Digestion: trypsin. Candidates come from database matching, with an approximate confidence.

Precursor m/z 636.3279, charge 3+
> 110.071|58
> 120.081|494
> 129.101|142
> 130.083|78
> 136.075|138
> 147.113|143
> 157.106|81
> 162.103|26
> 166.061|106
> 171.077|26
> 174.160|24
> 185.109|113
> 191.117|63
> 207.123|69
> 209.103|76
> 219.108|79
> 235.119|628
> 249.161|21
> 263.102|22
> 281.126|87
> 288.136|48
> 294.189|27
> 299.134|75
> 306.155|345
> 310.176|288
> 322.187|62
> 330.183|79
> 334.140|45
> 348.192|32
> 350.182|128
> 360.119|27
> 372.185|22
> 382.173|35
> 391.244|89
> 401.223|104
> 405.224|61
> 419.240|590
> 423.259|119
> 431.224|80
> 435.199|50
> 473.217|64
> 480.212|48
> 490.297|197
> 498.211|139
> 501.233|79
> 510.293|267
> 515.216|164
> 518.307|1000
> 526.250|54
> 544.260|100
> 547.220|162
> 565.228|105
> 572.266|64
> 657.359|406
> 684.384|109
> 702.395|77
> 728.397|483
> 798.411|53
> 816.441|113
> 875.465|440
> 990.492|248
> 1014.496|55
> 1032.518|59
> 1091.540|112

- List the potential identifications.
  PHAIVPSNTDFAFSLYK
Probability correct: 99%

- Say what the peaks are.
  imm H 110.07
imm F 120.08
y1-H2O 129.10
imm Y 136.08
y1 147.11
a2 207.12
internal-HA 209.10
b2 235.12
internal-DF 263.10
internal-PSN-H2O 281.13
internal-PSN 299.13
b3 306.16
y2 310.18
internal-HAI 322.19
internal-FSL-H2O 330.18
internal-DFA 334.14
internal-FSL 348.19
a4 391.24
b4 419.24
y3 423.26
y4 510.29
b5 518.31
y5 657.36
b7-H2O 684.38
b7 702.40
y6 728.40
b8 816.44
y7 875.47
y8 990.49
b10-H2O 1014.50
b10 1032.52
y9 1091.54